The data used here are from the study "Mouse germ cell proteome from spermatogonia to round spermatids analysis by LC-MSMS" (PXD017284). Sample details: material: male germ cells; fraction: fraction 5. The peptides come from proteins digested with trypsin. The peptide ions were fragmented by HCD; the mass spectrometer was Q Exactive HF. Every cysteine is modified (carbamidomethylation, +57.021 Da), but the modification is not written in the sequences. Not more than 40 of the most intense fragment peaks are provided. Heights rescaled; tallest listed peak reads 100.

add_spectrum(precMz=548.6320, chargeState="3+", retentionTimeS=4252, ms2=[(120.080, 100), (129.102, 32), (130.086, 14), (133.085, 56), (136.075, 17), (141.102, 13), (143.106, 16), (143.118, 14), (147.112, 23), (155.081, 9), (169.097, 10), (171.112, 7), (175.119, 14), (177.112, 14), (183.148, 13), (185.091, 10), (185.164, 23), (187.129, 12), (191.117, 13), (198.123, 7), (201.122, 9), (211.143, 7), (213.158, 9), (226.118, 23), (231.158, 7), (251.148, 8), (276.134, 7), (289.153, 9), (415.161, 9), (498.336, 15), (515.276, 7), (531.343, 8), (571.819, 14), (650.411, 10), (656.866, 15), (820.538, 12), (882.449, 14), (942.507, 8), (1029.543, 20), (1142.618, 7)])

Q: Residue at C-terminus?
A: K, that is, lysine.

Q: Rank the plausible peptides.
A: [+42.0106]-AAFGILSYEHRPLK - 0.99

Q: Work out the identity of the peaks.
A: 147.112 = y1 | 650.411 = y5 | 942.507 = y7 | 1029.543 = y8 | 515.276 = y8^2+ | 1142.618 = y9 | 571.819 = y9^2+ | 656.866 = y11^2+ | 185.091 = b2 | 129.102 = y1-18 | 130.086 = y1-17 | 276.134 = internal AFG | 120.080 = F immonium | 136.075 = Y immonium

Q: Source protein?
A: Mediator of RNA polymerase II transcription subunit 12 (Med12, A2AGH6), residues 2 to 15.

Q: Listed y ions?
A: y1, y5, y7, y8, y9 and y11.